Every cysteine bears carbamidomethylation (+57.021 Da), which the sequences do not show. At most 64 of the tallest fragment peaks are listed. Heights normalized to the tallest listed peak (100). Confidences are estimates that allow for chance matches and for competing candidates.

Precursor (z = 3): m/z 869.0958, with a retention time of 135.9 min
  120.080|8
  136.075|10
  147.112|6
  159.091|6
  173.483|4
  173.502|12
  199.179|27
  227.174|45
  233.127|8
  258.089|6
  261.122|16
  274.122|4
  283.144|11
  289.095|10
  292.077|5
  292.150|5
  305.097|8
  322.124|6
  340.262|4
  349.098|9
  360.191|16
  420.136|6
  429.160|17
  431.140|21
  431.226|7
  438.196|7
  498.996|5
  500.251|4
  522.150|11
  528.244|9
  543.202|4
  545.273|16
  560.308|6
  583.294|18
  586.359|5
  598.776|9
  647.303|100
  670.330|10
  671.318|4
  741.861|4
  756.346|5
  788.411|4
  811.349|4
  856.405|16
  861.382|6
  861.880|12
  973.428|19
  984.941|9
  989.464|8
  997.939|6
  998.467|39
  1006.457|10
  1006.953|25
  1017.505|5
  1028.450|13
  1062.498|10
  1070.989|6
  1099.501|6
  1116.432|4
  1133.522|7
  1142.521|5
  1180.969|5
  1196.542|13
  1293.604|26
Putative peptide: LLLPYVANPDTDPPAGDWSPHSSR
Confidence in the match: 90%
Other candidates: nothing close
Modifications: none | Formula: C117H173N31O37 | Precursor mass error: +1.8 ppm | Share of listed intensity explained: 57% | Backbone bonds with an ion: 10 of 23 | Order taken from the database: P4-N8, P9-D12, G16-D17, P20-R24
Marked peaks:
mz,ion
647.303,y12²⁺
227.174,b2
199.179,a2
1293.604,y12
583.294,y5
429.160,int(PDTD)
856.405,y7
545.273,int(PYVAN)
360.191,int(PYV)
261.122,int(PY)
1196.542,y11
1028.450,y9
861.880,y16²⁺ M+1
283.144,y5-H2O²⁺
670.330,y6
136.075,Imm-Y
598.776,y11²⁺
233.127,int(PY-CO)
438.196,int(PPAGD)
1133.522,y21²⁺
431.226,int(PYVA)
861.382,y16²⁺
1099.501,y10
159.091,Imm-W
292.150,y5²⁺
340.262,b3

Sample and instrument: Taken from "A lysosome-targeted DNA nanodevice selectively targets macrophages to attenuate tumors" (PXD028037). Organism: Mus musculus. Cells lysed in 4% sodium deoxycholate, reduced with DTT, alkylated with iodoacetamide, trypsin digested overnight, SDC removed by TFA precipitation, desalted on Oasis HLB µElution plate; LC-MS/MS on Orbitrap Fusion Lumos. Protein cleavage by trypsin. Mass spectrometer Orbitrap Fusion Lumos, fragmentation HCD.